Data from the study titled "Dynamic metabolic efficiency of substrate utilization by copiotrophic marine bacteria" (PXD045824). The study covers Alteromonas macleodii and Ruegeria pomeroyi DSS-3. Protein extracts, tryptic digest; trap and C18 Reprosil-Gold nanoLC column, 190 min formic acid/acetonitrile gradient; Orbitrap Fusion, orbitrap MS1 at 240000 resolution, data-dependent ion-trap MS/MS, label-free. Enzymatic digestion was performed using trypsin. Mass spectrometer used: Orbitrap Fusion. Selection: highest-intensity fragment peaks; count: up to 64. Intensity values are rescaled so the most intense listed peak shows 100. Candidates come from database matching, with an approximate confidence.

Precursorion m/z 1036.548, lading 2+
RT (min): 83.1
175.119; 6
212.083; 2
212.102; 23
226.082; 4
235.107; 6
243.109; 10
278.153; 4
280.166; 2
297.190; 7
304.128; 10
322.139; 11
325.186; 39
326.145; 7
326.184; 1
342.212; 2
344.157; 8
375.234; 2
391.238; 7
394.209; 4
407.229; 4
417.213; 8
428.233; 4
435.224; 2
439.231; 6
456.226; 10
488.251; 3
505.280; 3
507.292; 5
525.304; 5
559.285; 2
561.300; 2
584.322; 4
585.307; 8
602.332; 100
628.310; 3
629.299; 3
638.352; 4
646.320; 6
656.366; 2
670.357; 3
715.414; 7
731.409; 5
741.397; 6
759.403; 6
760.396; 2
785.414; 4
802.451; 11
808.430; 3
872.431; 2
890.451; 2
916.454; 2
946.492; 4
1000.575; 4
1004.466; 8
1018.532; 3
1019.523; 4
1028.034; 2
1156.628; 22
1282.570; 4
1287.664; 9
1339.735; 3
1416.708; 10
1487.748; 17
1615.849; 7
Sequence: NQTLKAEMPIGQSIGETVR
Confidence in the match: 0.90
Monoisotopic mass: 2071.0732 Da | Cleavages seen: 11 of 18 | Protein: Transcriptional regulator, GntR family (SPO1553, Q5LT61) | Measured neutral mass: 2071.081 Da | Residues whose order the peaks leave open: N1-Q2, P9-I10, G11-I14, G15-E16, T17-V18
Peak assignments: 1156.628 y11 | 1487.748 y14 | 243.109 b2 | 1416.708 y13 | 1287.664 y12 | 344.157 b3 | 326.145 b3-H2O | 1615.849 y15 | 439.231 b4-H2O | 175.119 y1 | 785.414 b7 | 946.492 y9 | 638.352 b6-H2O | 226.082 b2-NH3 | 808.430 y15++ | 656.366 b6 | 561.300 y5 | 916.454 b8 | 1028.034 precursor-NH3++ | 375.234 y3